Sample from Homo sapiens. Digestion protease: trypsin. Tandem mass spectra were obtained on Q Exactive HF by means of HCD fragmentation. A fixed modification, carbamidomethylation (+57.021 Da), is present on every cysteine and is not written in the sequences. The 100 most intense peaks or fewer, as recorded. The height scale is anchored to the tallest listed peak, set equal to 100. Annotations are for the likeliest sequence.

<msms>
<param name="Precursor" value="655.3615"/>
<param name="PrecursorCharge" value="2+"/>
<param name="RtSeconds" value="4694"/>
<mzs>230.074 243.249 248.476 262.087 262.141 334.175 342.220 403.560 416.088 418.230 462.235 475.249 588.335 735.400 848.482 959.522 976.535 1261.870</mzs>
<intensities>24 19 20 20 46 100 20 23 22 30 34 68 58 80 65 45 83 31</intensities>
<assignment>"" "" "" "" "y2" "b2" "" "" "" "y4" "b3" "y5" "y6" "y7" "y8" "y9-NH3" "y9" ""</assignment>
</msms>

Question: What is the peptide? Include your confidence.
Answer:
  YK[Acetyl]QIFLGGVDK (confident, 99%)

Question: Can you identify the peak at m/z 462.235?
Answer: m/z 462.235, ion b3, the first 3 residues (YKQ), charge 1+.

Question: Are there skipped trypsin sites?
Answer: No missed sites.

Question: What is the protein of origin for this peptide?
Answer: ADP/ATP translocase 2 (SLC25A5, P05141), residues 95 to 105 (other genes whose proteins hold it: 1).

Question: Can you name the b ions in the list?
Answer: b2 and b3.